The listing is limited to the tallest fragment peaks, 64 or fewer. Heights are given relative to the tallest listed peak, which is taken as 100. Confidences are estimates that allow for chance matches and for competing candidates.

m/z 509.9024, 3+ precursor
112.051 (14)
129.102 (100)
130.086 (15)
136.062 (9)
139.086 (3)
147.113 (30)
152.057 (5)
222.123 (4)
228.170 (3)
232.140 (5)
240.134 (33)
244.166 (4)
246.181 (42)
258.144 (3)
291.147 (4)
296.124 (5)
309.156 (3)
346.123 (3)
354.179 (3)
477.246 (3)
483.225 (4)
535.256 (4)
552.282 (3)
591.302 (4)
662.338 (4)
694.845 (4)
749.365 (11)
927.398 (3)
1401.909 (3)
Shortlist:
1) EKS[Phospho]PEKSATEDVK (0.99)
Modifications: phosphorylation on S3
Chemical formula: C60H103N16O28P
Monoisotopic mass: 1526.6865 Da
Bond coverage: 7 of 12
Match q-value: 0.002
Neutral mass: 1526.685 Da
Residues whose order the peaks leave open: E1-K2, P4-K6, T9-D11
Matched peaks: y1 (147.11), y2 (246.18), y5 (591.30), y6 (662.34), y7 (749.37), y10^2 (552.28), b2 (258.14), y1-18 (129.10), y1-17 (130.09), y2-18 (228.17), b2-18 (240.13), b10-98^2 (535.26), p-98^3 (477.25), internal TED (346.12)

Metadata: Sampled organism(s): Caenorhabditis elegans. Experimental condition: material: whole animals, neuronal proteins labelled by TurboID; genotype: pkc-1(nj3) loss of function; pan-neuronal TurboID; time: young adult; extract: streptavidin-enriched proteins, phosphopeptides. The enzyme used for digestion was trypsin. MS2 spectra: HCD, acquired on Q Exactive HF.